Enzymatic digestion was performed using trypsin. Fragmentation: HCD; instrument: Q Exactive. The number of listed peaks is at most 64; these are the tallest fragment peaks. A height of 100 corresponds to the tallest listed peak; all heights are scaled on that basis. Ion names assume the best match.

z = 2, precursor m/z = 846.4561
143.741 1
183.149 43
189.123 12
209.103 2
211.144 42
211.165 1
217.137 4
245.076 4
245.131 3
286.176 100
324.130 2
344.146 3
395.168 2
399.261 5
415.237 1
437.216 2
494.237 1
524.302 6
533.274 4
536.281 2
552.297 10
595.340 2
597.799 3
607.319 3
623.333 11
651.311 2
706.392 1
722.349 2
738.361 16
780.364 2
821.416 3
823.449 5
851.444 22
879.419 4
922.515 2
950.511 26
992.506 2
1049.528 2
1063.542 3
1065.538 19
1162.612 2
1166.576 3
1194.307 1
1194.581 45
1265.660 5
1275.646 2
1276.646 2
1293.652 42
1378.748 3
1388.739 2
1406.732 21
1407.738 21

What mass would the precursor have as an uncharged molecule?
1690.898 Da, which is the difference m/z − 1.00728 multiplied by 2.

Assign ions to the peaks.
y2+ +LG 189.123, y3+ +P 286.176, y4+ +I 399.261, b2+ +MI 245.131, b4+ +VA 415.237, b5+ +H 552.297, b6+ +A 623.333, b7+ +D 738.361, b8+ +L 851.444, b9+ +V 950.511, b10+ +D 1065.538, b10++ 533.274, b11+ +E 1194.581, b11++ 597.799, b12+ +V 1293.652, b13+ +I 1406.732, y8-H2O+ 823.449, b12-H2O+ 1275.646, a2+ 217.137, a5+ 524.302, a6+ 595.340, a9+ 922.515, a12+ 1265.660, a13+ 1378.748, internal-IP-CO 183.149, internal-AH 209.103, internal-IP 211.144, internal-DE 245.076, internal-HAD 324.130, internal-VDE 344.146, internal-AHAD 395.168, internal-HADL 437.216, b12-H2O+ M+1 1276.646, b13+ M+1 1407.738

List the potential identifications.
1) MIVAHADLVDEVIPLG, probability 99%

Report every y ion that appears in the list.
y2, y3 and y4.